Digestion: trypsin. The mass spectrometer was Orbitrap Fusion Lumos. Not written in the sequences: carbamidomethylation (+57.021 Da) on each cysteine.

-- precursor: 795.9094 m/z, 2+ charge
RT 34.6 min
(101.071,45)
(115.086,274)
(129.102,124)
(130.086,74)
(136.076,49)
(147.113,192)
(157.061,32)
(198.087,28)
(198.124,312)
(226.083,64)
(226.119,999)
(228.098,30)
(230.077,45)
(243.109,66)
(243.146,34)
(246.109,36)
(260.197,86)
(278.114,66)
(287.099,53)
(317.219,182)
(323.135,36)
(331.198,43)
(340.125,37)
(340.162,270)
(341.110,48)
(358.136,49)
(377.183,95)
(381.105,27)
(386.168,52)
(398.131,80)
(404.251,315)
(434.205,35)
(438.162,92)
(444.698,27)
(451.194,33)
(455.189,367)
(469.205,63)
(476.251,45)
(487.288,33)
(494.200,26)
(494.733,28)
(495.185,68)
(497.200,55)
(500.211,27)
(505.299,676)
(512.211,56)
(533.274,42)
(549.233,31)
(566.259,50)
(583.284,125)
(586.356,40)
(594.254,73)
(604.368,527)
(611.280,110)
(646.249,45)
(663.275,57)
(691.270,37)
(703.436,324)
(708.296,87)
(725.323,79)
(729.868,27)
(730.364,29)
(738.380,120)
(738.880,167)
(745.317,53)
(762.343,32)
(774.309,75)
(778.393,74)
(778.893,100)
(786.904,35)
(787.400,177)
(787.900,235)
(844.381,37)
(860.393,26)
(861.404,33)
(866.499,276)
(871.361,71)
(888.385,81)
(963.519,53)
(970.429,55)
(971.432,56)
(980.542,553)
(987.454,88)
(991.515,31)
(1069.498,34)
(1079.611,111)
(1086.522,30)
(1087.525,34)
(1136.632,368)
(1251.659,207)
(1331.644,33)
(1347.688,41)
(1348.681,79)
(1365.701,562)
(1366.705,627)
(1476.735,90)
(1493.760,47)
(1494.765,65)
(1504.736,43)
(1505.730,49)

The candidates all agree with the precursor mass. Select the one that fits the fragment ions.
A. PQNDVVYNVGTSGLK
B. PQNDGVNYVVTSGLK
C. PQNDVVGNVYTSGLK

B fits best.

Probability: 0.99
Fragment ions:
226.119	b2
505.299	y5
1366.705	y13 isotope
1365.701	y13
980.542	y9
604.368	y6
1136.632	y11
455.189	b4
703.436	y7
404.251	y4
198.124	a2
866.499	y8
340.162	b3
787.900	precursor-NH3(2+) isotope
1251.659	y12
147.113	y1
317.219	y3
787.400	precursor-NH3(2+)
738.880	y14-H2O(2+) isotope
583.284	a6
129.102	y1-H2O
738.380	y14-H2O(2+)
1079.611	y10
611.280	b6
377.183	internal VNY
438.162	b4-NH3
1476.735	y14-NH3
987.454	b9
708.296	b7-NH3
260.197	y2
888.385	b8
725.323	b7
1348.681	y13-NH3
130.086	y1-NH3
594.254	b6-NH3
871.361	b8-NH3
495.185	b5-NH3
243.109	internal QN
278.114	internal NY
1494.765	y14 isotope
971.432	b9-NH3 isotope
512.211	b5
970.429	b9-NH3
963.519	y9-NH3
287.099	internal NDG
386.168	internal NDGV
136.076	Y immonium
358.136	internal QND
1493.760	y14
476.251	internal VNYV
230.077	internal ND
101.071	Q immonium
1347.688	y13-H2O
586.356	y6-H2O
246.109	internal TSG
323.135	b3-NH3
434.205	internal GVNY
786.904	precursor-H2O(2+)
1087.525	b10 isotope
1069.498	b10-NH3
487.288	y5-H2O
1086.522	b10
228.098	internal TSG-H2O
860.393	a8
494.200	b5-H2O